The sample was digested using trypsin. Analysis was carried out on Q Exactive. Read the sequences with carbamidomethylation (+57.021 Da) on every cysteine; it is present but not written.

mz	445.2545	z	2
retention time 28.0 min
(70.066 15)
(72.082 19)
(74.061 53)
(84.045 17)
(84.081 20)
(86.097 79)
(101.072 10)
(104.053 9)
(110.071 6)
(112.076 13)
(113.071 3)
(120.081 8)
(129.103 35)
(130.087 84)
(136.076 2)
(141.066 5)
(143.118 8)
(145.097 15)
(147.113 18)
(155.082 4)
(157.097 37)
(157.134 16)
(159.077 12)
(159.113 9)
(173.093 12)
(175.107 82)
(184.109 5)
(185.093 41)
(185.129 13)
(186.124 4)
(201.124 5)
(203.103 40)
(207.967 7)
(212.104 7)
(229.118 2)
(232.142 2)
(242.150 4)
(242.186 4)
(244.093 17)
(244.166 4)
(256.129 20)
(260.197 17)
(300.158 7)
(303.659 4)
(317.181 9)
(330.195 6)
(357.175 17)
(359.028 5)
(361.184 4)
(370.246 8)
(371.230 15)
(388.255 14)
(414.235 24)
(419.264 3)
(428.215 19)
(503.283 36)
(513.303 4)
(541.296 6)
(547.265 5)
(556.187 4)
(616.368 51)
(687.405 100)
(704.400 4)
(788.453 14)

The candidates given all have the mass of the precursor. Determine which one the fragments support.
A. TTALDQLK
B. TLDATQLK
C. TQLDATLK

Candidate A.

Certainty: 99%
Marked peaks: a1 (74.061) | imm(Q-NH3) (84.045) | imm(K-NH3) (84.081) | imm(L/I) (86.097) | imm(Q) (101.072) | y1-H2O (129.103) | y1-NH3 (130.087) | internal-TA-CO (145.097) | y1 (147.113) | internal-TA-H2O (155.082) | internal-AL-CO (157.134) | internal-TA (173.093) | a2 (175.107) | b2-H2O (185.093) | internal-AL (185.129) | internal-LD-CO (201.124) | b2 (203.103) | internal-LD (229.118) | internal-QL (242.150) | y2-H2O (242.186) | internal-DQ (244.093) | b3-H2O (256.129) | y2 (260.197) | internal-ALD (300.158) | internal-LDQ (357.175) | y3-H2O (370.246) | y3-NH3 (371.230) | y3 (388.255) | internal-ALDQ (428.215) | y4 (503.283) | y5 (616.368) | y6 (687.405) | y7 (788.453)